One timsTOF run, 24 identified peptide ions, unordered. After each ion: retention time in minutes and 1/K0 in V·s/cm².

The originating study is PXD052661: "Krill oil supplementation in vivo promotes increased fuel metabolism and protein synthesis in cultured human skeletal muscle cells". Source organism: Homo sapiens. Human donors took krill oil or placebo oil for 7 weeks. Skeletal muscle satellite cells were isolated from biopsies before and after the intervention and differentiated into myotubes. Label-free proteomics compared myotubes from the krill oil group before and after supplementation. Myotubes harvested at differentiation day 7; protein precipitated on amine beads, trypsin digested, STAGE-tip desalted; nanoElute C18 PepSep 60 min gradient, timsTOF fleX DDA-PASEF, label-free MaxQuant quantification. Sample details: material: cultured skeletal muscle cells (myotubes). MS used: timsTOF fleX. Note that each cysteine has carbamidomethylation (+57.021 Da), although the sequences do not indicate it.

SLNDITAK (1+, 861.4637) RT 12.0 min; 1/K0 = 1.229
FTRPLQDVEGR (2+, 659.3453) RT 14.7 min; 1/K0 = 0.880
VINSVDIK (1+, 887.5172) RT 15.0 min; 1/K0 = 1.255
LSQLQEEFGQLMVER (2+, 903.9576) RT 42.5 min; 1/K0 = 1.012
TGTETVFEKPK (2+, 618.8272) RT 11.1 min; 1/K0 = 0.855
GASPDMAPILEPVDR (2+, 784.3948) RT 32.3 min; 1/K0 = 0.936
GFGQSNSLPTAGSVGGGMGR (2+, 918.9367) RT 25.0 min; 1/K0 = 1.007
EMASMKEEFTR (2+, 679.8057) RT 15.3 min; 1/K0 = 0.887
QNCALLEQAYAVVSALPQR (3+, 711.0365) RT 53.5 min; 1/K0 = 0.910
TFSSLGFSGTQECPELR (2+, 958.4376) RT 31.4 min; 1/K0 = 1.016
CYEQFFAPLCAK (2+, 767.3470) RT 36.7 min; 1/K0 = 0.942
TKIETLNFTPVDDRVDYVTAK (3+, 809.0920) RT 30.1 min; 1/K0 = 0.891
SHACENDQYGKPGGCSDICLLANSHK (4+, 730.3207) RT 17.0 min; 1/K0 = 0.892
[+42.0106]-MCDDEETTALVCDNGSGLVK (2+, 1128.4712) RT 37.7 min; 1/K0 = 1.145
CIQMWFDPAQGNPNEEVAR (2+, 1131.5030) RT 38.2 min; 1/K0 = 1.113
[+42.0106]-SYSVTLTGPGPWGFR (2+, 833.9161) RT 51.0 min; 1/K0 = 1.030
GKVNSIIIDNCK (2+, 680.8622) RT 14.0 min; 1/K0 = 0.887
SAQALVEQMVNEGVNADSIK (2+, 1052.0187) RT 42.2 min; 1/K0 = 1.087
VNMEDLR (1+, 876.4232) RT 15.5 min; 1/K0 = 1.241
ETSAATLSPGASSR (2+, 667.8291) RT 11.2 min; 1/K0 = 0.859
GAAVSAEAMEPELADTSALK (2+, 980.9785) RT 31.9 min; 1/K0 = 1.062
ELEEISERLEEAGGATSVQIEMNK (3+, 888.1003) RT 36.6 min; 1/K0 = 1.020
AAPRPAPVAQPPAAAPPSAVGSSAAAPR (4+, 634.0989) RT 20.9 min; 1/K0 = 0.878
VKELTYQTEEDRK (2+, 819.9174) RT 8.5 min; 1/K0 = 0.954